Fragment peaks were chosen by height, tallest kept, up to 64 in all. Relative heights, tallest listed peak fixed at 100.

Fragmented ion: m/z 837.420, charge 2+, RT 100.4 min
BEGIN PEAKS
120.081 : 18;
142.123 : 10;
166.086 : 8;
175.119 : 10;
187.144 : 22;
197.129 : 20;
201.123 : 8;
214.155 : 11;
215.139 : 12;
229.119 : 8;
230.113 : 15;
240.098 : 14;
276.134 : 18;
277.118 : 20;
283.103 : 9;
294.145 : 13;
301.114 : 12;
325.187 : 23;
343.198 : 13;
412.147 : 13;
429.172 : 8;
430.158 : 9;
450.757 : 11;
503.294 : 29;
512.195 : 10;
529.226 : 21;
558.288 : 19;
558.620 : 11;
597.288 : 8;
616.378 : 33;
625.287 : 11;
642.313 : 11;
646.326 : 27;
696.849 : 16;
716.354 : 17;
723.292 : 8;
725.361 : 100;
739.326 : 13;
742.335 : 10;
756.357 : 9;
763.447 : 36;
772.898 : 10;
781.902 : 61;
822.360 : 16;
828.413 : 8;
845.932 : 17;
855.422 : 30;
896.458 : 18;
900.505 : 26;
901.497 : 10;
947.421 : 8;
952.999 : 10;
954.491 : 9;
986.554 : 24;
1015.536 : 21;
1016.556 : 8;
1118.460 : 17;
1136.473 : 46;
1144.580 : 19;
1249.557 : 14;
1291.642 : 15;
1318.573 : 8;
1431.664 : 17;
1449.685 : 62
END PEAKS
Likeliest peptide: [Gln->pyro-Glu]-QLGTFEDHFLSLQR
Estimated confidence: 99%
Elemental formula: C76H112N20O23
Intensity explained: 43%
Bond coverage: 11 of 13
Protein: Epidermal growth factor receptor (EGFR, P00533)
Residues: 40-53
Taxon: Homo sapiens
Precursor neutral mass: 1672.825 Da
Explained peaks: 175.12 is y1, 503.29 is y4, 616.38 is y5, 763.45 is y6, 900.51 is y7, 450.76 is y7++, 1015.54 is y8, 1144.58 is y9, 1291.64 is y10, 646.33 is y10++, 696.85 is y11++, 725.36 is y12++, 781.90 is y13++, 716.35 is y12-H2O++, 772.90 is y13-H2O++, 197.13 is a2, 828.41 is prec-H2O++, 201.12 is int LS, 277.12 is int FE, 120.08 is imm. F

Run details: organism=Homo sapiens. The technique used to fragment the peptides was HCD.